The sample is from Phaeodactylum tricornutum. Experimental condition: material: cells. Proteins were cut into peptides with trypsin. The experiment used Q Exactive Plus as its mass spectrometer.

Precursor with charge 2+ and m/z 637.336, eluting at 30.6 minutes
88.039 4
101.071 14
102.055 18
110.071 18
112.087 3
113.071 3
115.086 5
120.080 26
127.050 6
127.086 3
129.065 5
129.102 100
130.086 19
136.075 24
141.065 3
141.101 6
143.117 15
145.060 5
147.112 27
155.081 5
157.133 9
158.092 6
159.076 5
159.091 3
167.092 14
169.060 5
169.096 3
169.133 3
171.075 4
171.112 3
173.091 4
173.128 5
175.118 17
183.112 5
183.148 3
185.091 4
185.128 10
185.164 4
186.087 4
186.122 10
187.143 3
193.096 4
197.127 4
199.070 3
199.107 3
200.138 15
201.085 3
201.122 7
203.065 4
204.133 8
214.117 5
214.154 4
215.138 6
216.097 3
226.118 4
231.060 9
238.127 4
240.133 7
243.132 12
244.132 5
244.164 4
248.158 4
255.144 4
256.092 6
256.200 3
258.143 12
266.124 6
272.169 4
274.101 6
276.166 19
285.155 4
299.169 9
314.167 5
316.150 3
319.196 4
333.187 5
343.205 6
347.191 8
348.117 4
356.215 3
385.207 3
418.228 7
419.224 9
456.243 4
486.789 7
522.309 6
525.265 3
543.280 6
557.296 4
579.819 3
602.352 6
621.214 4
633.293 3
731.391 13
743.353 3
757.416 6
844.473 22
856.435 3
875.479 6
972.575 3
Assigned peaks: 147.112 y1; 347.191 y3; 418.228 y4; 602.352 y6; 731.391 y7; 844.473 y8; 972.575 y9; 486.789 y9++; 522.309 y10++; 579.819 y11++; 231.060 b2; 543.280 b5; 743.353 b7; 856.435 b8; 129.102 y1-H2O; 130.086 y1-NH3; 258.143 y2-H2O; 525.265 b5-H2O; 88.039 a1; 203.065 a2; 274.101 a3; 314.167 int(LEA); 385.207 int(EALA); 102.055 imm. E
Best hit: DDAKLEALAAEK, probability 99%
Formula: C54H92N14O21 | Monoisotopic mass: 1272.6561 Da | Intensity explained: 38% | Cleavages seen: 10 of 11 | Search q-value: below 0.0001